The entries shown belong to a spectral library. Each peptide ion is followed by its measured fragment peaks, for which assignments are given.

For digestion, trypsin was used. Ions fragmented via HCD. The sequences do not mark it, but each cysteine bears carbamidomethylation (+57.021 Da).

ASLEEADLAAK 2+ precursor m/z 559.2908
959.502  16 (y9+)
932.445  100
846.419  76 (y8+)
828.409  18 (y8-H2O+)
817.419  38
717.376  51 (y7+)
631.340  52
588.334  23 (y6+)
550.781  11 (precursor-NH3++)
541.334  15
517.297  33 (y5+)
422.953  24
420.974  12
404.213  31
386.203  13
355.233  32
338.207  13
301.114  20
289.186  11 (y3+)
284.087  15
275.171  40
254.149  21 (b3-H2O+)
243.133  14
242.149  25
215.139  16
214.155  10
213.159  12
204.134  19
201.123  16 (y2-NH3+)
186.087  40
185.164  15
178.321  23
178.315  20
173.128  19
169.060  38
159.091  13
147.113  11 (y1+)
136.075  12
129.102  15 (y1-H2O+)
129.066  17
Assignment confidence: 98%

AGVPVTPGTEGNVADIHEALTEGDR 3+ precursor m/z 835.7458
1596.756  5 (y15+)
1425.692  4 (y13+)
1326.624  14 (y12+)
1255.588  9 (y11+)
1140.557  17 (y10+)
1139.547  10 (y22++)
1091.518  4
1041.489  28 (y20++)
1027.479  15 (y9+)
1001.975  19
990.965  100 (y19++)
982.458  12 (y19-NH3++)
981.960  9 (y19-H2O++)
942.435  9 (y18++)
913.929  4 (y17++)
890.421  12 (y8+)
841.368  8
818.403  5
798.883  5 (y15++)
760.036  12 (y22+++)
754.032  5
694.662  16
690.341  5 (y6+)
660.979  11
655.305  5 (y12-NH3++)
577.257  7 (y5+)
570.785  6 (y10++)
525.303  5 (b6+)
514.244  6 (y9++)
497.308  4 (a6+)
426.234  4
389.185  4
347.167  5 (y3+)
325.187  5 (b4+)
298.176  29 (int. PVT)
280.165  5 (int. PVT-H2O)
197.128  20 (int. VP)
178.317  5
175.119  5 (y1+)
169.133  15 (int. VP-CO)
Assignment confidence: 99%

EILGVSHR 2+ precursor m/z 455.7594
859.400  14
858.409  14
713.356  15
709.321  22
696.331  30
695.346  11
668.383  100 (y6+)
652.329  12
642.320  16
625.293  46
597.298  15
555.299  99 (y5+)
498.278  15 (y4+)
496.251  21
489.266  30
429.709  13
399.209  41 (y3+)
399.151  14
390.198  22
372.187  27
355.164  12
348.177  11
334.695  16 (y6++)
278.153  10 (y5++)
261.155  38
248.137  10
244.129  12 (int. GVS)
243.134  23 (b2+)
235.144  13
226.118  17 (int. GVS-H2O)
215.139  80 (a2+)
197.128  32
178.320  13
175.119  20 (y1+)
173.128  34
147.113  20
136.076  86
130.086  11
129.102  49
102.055  13 (a1+)
Assignment confidence: 99%

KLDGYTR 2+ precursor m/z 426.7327
848.428  4
761.396  3
734.346  4
724.361  32 (y6+)
668.347  2
633.302  46
615.291  3
611.277  35 (y5+)
601.293  6
581.797  3
536.249  8
530.293  3
530.256  5
518.251  5
517.750  4
496.251  24 (y4+)
435.201  3
418.219  4 (precursor-NH3++)
384.187  2
369.680  3
317.155  5
306.159  13
304.161  3
259.140  3 (y2-NH3+)
251.150  5
226.118  3
216.134  11
199.108  3 (b4-NH3++)
198.123  4
197.165  7
187.071  4
175.119  14 (y1+)
171.113  3
159.076  6
158.092  3 (y1-NH3+)
143.118  2
136.076  4 (imm Y)
129.102  100
110.071  5
101.107  3 (a1+)
Assignment confidence: 99%